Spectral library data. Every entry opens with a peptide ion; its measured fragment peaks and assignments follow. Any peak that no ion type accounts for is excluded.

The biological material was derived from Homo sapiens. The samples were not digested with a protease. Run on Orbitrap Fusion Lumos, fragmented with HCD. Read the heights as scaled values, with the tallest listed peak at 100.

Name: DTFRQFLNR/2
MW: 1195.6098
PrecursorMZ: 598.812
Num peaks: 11
120.081 21 immonium F
175.119 31 y1
541.299 100 y8++
549.315 11 y4
589.807 29 parent-H2O++
590.301 50 parent-NH3++
677.375 19 y5
795.378 9 b6
816.454 10 y6-NH3
963.516 9 y7-NH3
1022.509 20 b8
Probability correct: 0.99

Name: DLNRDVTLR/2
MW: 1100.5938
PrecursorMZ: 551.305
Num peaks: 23
158.092 6 y1-NH3
175.119 31 y1
201.124 21 a2
229.118 6 b2
271.177 6 y2-NH3
389.251 6 y3
428.736 6 y7-NH3++
437.249 6 y7++
485.279 3 y8-NH3++
488.320 24 y4
493.791 100 y8++
499.261 6 b4
542.301 11 parent-H2O++
542.793 29 parent-NH3++
603.347 12 y5
614.289 27 b5
713.357 8 b6
742.423 8 y6-NH3
796.394 6 b7-H2O
814.405 17 b7
856.465 18 y7-NH3
899.496 13 a8
927.491 24 b8
Probability correct: 0.99

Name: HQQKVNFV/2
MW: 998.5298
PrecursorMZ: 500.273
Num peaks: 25
110.071 100 immonium H
120.081 50 immonium F
234.124 35 int(NF-CO)
249.099 26 b2-NH3
262.119 26 int(NF)
265.155 49 y2
266.125 63 b2
302.172 23 b5-H2O++
359.685 22 b6-NH3++
368.197 19 b6++
376.173 20 b3-H2O
394.184 23 b3
432.728 19 b7-H2O++
433.220 34 b7-NH3++
441.733 44 b7++
491.761 30 parent-NH3++
522.279 22 b4
603.337 51 b5-H2O
621.347 27 b5
717.397 20 y6-NH3
718.360 30 b6-NH3
734.421 28 y6
735.386 39 b6
845.455 23 y7-NH3
862.479 28 y7
Probability correct: 0.99